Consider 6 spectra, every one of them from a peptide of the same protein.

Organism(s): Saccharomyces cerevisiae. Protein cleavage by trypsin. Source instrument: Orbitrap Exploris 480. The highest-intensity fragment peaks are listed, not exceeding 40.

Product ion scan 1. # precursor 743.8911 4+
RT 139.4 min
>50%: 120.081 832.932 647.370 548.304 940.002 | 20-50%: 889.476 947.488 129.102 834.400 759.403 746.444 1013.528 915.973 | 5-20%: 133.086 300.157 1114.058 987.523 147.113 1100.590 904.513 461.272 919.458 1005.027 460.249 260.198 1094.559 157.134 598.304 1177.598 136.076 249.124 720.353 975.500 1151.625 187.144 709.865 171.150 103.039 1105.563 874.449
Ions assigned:
m/z 120.081: imm. F
m/z 129.102: y_1-H2O
m/z 147.113: y_1
m/z 249.124: int. FT
m/z 260.198: y_2
m/z 461.272: y_4
m/z 548.304: y_5
m/z 598.304: b_11++
m/z 647.370: y_6
m/z 709.865: y_13++
m/z 720.353: b_6
m/z 746.444: y_7
m/z 759.403: y_14++
m/z 832.932: y_15++
m/z 834.400: b_8
m/z 889.476: y_16++
m/z 904.513: y_9
m/z 940.002: y_17++
m/z 947.488: b_9
m/z 1005.027: y_18-NH3++
m/z 1013.528: y_18++
m/z 1094.559: b_10
m/z 1114.058: b_20++
m/z 1177.598: b_11-H2O
Best match: LDKFTDGGLFTLFVRDQDSAVVSSNIK, almost certain

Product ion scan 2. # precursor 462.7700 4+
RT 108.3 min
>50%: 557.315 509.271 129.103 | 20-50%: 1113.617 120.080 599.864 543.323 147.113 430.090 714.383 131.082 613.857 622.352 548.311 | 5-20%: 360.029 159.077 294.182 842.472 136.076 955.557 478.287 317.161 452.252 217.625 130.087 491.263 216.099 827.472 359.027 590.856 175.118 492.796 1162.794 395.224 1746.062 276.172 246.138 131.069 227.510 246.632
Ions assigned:
m/z 120.080: imm. F
m/z 129.103: y_1-H2O
m/z 130.087: y_1-NH3
m/z 131.082: a_2
m/z 147.113: y_1
m/z 159.077: b_2
m/z 216.099: int. GGT
m/z 217.625: y_4-H2O++
m/z 246.138: y_5-H2O++
m/z 276.172: y_2-H2O
m/z 294.182: y_2
m/z 395.224: y_3
m/z 452.252: y_4
m/z 491.263: y_5-H2O
m/z 492.796: b_9++
m/z 509.271: y_5
m/z 548.311: b_10-H2O++
m/z 557.315: b_10++
m/z 613.857: b_11++
m/z 622.352: y_6
m/z 842.472: b_16-H2O++
m/z 1113.617: b_10
Best match: SALKLVRESELLGGTFK, almost certain

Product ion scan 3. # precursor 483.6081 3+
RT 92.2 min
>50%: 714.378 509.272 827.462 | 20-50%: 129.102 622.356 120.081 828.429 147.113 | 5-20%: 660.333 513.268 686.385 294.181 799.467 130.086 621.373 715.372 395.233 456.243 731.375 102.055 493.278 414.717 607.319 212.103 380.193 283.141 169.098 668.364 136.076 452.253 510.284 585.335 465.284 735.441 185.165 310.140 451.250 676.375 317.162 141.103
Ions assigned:
m/z 102.055: imm. E
m/z 120.081: imm. F
m/z 129.102: y_1-H2O
m/z 130.086: y_1-NH3
m/z 147.113: y_1
m/z 185.165: a_2
m/z 294.181: y_2
m/z 395.233: y_3
m/z 452.253: y_4
m/z 509.272: y_5
m/z 585.335: b_5
m/z 622.356: y_6
m/z 668.364: y_12++
m/z 686.385: a_6
m/z 714.378: b_6
m/z 735.441: y_7
m/z 799.467: a_7
m/z 827.462: b_7
Best match: LVRESELLGGTFK, almost certain

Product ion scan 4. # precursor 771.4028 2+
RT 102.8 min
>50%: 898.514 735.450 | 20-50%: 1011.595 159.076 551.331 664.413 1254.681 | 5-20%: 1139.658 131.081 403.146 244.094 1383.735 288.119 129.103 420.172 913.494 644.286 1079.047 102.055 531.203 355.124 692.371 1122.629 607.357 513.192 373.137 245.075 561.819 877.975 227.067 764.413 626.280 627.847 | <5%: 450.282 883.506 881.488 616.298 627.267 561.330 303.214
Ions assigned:
m/z 102.055: imm. E
m/z 129.103: y_1-H2O
m/z 131.081: a_2
m/z 159.076: b_2
m/z 227.067: int. ED-H2O
m/z 244.094: int. DQ
m/z 245.075: int. ED
m/z 288.119: b_3
m/z 303.214: y_2
m/z 355.124: int. EDQ-H2O
m/z 373.137: int. EDQ
m/z 403.146: b_4
m/z 450.282: y_3
m/z 513.192: b_5-H2O
m/z 531.203: b_5
m/z 551.331: y_4
m/z 561.330: y_9-H2O++
m/z 561.819: y_9-NH3++
m/z 616.298: a_6
m/z 626.280: b_6-H2O
m/z 627.267: b_6-NH3
m/z 627.847: y_10++
m/z 644.286: b_6
m/z 664.413: y_5
m/z 692.371: y_11++
m/z 735.450: y_6
m/z 881.488: y_7-NH3
m/z 898.514: y_7
m/z 1011.595: y_8
m/z 1122.629: y_9-NH3
m/z 1139.658: y_9
m/z 1254.681: y_10
m/z 1383.735: y_11
Best match: SAEDQLYAITFRK, almost certain

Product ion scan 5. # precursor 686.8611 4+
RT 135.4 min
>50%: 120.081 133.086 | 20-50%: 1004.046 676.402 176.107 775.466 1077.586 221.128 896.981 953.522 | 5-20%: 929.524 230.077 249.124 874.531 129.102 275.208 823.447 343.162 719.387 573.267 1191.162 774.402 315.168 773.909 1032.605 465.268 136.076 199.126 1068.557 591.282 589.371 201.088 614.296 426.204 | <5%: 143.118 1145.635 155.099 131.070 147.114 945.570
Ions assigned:
m/z 120.081: imm. F
m/z 129.102: y_1-H2O
m/z 147.114: y_1
m/z 221.128: a_2
m/z 230.077: int. DGG
m/z 249.124: b_2
m/z 275.208: y_2
m/z 315.168: int. SNI
m/z 343.162: int. DGGL
m/z 573.267: b_6-H2O
m/z 589.371: y_5
m/z 591.282: b_6
m/z 676.402: y_6
m/z 773.909: y_14++
m/z 775.466: y_7
m/z 823.447: y_15++
m/z 874.531: y_8
m/z 896.981: y_16++
m/z 945.570: y_9
m/z 953.522: y_17++
m/z 1004.046: y_18++
m/z 1032.605: y_10
m/z 1068.557: y_19-H2O++
m/z 1077.586: y_19++
m/z 1191.162: y_22++
Best match: FTDGGLFTLFVRDQDSAVVSSNIKK, almost certain

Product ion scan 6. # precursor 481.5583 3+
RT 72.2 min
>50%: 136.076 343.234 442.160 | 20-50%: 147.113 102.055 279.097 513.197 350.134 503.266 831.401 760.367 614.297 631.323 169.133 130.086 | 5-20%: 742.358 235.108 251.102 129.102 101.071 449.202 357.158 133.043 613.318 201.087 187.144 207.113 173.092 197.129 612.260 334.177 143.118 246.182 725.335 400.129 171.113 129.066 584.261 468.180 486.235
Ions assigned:
m/z 101.071: imm. Q
m/z 102.055: imm. E
m/z 129.102: y_1-H2O
m/z 130.086: y_1-NH3
m/z 133.043: imm. C(cam)
m/z 136.076: imm. Y
m/z 143.118: int. AV-CO
m/z 147.113: y_1
m/z 169.133: int. PV-CO
m/z 171.113: int. AV
m/z 173.092: int. AE-CO
m/z 197.129: int. PV
m/z 201.087: int. AE
m/z 207.113: int. YA-CO
m/z 235.108: int. YA
m/z 246.182: y_2
m/z 251.102: a_2
m/z 279.097: b_2
m/z 334.177: int. YAV
m/z 343.234: y_3
m/z 350.134: int. DYA
m/z 357.158: int. C(cam)PV
m/z 442.160: b_3
m/z 449.202: int. DYAV
m/z 486.235: y_4-NH3
m/z 503.266: y_4
m/z 513.197: b_4
m/z 612.260: b_5
m/z 614.297: y_5-NH3
m/z 631.323: y_5
m/z 742.358: y_6-H2O
m/z 760.367: y_6
m/z 831.401: y_7
Best match: YDYAVAEQC(cam)PVK, almost certain

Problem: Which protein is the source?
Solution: Cytochrome b-c1 complex subunit 2, mitochondrial (QCR2, P07257).

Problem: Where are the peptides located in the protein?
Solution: SALKLVRESELLGGTFK (63-79), LVRESELLGGTFK (67-79), YDYAVAEQCPVK (129-140), SAEDQLYAITFRK (141-153), LDKFTDGGLFTLFVRDQDSAVVSSNIK (276-302), FTDGGLFTLFVRDQDSAVVSSNIKK (279-303).

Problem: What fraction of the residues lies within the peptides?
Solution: The peptides cover 70 of the 368 residues, i.e. 19%.